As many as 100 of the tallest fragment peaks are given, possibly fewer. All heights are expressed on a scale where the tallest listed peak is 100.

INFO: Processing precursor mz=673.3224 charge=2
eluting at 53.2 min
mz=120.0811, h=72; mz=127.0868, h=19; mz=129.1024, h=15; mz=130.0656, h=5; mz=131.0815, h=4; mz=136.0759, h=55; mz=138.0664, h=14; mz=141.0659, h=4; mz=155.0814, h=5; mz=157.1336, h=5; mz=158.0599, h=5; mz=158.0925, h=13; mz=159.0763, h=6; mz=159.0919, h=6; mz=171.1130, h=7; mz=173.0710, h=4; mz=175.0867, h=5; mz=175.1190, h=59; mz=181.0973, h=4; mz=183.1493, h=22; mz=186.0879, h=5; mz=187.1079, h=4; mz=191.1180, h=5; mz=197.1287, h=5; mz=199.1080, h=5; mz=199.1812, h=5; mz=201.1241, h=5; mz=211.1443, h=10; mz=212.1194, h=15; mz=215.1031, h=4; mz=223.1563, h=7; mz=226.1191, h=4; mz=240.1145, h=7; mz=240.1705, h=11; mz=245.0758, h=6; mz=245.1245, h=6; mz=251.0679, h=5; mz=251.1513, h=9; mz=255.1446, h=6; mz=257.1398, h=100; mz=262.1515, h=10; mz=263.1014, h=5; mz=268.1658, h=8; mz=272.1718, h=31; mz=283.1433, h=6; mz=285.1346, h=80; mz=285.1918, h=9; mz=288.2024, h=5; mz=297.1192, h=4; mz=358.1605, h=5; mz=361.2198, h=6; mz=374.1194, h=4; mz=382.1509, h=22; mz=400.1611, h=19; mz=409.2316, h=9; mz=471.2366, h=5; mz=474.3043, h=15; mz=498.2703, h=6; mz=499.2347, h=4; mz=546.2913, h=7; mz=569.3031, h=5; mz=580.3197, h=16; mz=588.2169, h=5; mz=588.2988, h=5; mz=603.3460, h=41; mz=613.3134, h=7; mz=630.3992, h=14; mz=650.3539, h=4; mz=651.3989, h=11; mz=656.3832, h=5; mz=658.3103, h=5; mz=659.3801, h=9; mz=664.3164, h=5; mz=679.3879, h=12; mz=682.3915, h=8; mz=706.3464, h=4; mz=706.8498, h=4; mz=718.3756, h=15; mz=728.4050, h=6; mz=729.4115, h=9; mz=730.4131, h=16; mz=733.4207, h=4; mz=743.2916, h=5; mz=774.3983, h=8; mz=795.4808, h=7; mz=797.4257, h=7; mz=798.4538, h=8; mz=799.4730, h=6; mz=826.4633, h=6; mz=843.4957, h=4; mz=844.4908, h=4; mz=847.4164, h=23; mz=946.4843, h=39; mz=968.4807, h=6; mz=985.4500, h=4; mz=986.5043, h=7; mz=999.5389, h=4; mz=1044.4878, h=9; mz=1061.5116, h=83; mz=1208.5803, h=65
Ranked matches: {"HFDVEDELVSR": 0.99}
Modifications: none | Elemental formula: C58H88N16O21 | Theoretical neutral mass: 1344.6310 Da | Matched intensity: 55% | Bonds covered: 10 of 10 | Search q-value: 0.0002 | Observed mass: 1344.630 Da | Residues the ladder does not order: none
Marked peaks:
* 175.1190 = y1
* 262.1515 = y2
* 361.2198 = y3
* 474.3043 = y4
* 603.3460 = y5
* 718.3756 = y6
* 847.4164 = y7
* 946.4843 = y8
* 1061.5116 = y9
* 1208.5803 = y10
* 285.1346 = b2
* 400.1611 = b3
* 499.2347 = b4
* 158.0925 = y1-NH3
* 245.1245 = y2-NH3
* 1044.4878 = y9-NH3
* 382.1509 = b3-H2O
* 257.1398 = a2
* 471.2366 = a4
* 664.3164 = parent-H2O^2
* 187.1079 = int VS
* 215.1031 = int DV
* 245.0758 = int ED
* 263.1014 = int FD
* 358.1605 = int DEL
* 374.1194 = int EDE
* 120.0811 = imm. F

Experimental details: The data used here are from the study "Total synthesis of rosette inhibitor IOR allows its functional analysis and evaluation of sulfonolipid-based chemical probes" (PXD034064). Photoaffinity probe (7.5 µM) labelling with UV crosslinking, then click chemistry to biotin-TAMRA. Streptavidin enrichment with on-bead trypsin/Lys-C digestion, or in-gel digestion. Nano-LC on a 50 cm C18 column, DDA on Q Exactive Plus/HF. Digestion enzyme: trypsin.